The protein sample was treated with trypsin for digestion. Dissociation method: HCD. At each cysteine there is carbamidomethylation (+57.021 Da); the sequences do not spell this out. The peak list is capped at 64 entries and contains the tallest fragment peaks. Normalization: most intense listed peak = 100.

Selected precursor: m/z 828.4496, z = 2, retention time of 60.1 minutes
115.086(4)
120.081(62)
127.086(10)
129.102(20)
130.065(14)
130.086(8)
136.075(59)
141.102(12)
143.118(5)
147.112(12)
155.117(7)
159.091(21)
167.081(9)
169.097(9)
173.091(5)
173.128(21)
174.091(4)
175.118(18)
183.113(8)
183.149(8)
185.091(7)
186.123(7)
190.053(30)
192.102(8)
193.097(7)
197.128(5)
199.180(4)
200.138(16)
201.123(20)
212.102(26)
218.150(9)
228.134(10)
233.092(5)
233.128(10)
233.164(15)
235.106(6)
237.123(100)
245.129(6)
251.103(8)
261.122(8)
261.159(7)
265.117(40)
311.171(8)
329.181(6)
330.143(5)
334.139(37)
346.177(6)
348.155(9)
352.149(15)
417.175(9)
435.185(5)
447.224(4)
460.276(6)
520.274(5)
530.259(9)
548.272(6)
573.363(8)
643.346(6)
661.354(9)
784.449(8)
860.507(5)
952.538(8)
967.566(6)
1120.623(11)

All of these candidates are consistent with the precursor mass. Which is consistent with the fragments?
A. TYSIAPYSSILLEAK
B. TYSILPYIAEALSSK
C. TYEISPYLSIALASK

Option A: TYSIAPYSSILLEAK. Looking at matched b and y ions, we get 8 for A, 3 for B and 2 for C.

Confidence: confident, 99%
Explained peaks: 147.112 [y1]; 218.150 [y2]; 460.276 [y4]; 573.363 [y5]; 860.507 [y8]; 1120.623 [y10]; 265.117 [b2]; 352.149 [b3]; 129.102 [y1-H2O]; 130.086 [y1-NH3]; 200.138 [y2-H2O]; 201.123 [y2-NH3]; 329.181 [y3-H2O]; 334.139 [b3-H2O]; 447.224 [b4-H2O]; 237.123 [a2]; 330.143 [int(PYS-H2O)]; 348.155 [int(PYS)]; 435.185 [int(PYSS)]; 548.272 [int(PYSSI)]; 661.354 [int(PYSSIL)]; 136.075 [Y immonium]